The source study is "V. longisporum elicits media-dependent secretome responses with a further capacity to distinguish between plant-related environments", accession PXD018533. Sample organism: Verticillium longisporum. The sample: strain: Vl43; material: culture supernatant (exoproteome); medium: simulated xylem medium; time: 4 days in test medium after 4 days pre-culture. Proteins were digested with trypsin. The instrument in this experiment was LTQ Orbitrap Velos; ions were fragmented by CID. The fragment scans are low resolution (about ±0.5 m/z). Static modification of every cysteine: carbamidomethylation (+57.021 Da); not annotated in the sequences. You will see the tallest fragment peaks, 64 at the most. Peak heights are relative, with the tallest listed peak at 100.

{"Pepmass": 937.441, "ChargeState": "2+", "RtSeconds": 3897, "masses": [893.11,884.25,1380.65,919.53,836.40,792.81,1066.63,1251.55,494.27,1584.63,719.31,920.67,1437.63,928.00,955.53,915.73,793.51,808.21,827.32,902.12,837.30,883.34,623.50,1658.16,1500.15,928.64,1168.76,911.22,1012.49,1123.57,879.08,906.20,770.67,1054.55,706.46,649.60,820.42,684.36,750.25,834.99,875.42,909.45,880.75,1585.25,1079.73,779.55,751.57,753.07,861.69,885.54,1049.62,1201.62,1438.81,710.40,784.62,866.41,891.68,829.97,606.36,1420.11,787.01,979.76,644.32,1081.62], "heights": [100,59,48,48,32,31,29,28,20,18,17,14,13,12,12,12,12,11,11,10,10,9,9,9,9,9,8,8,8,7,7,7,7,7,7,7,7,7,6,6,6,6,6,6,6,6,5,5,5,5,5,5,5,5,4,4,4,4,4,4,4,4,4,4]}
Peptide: SKYDPDNVFGQWFSLA
Reliability: 0.99
Modified residues: none
Formula: C88H120N20O26
Taxon: Verticillium longisporum
Fragment matches: 893.11 (b15++) | 1380.65 (y12) | 919.53 (b8) | 836.40 (b14++) | 792.81 (b13++) | 1066.63 (b9) | 1251.55 (b11) | 494.27 (b4) | 1584.63 (b13) | 719.31 (b12++) | 920.67 (b8 M+1) | 1437.63 (b12) | 955.53 (y8) | 808.21 (y7) | 623.50 (y5) | 928.64 (prec-H2O++) | 1168.76 (y10) | 1123.57 (b10) | 1054.55 (y9) | 706.46 (b6) | 820.42 (b7) | 751.57 (y6) | 1049.62 (b9-NH3) | 1438.81 (b12 M+1) | 606.36 (y5-NH3)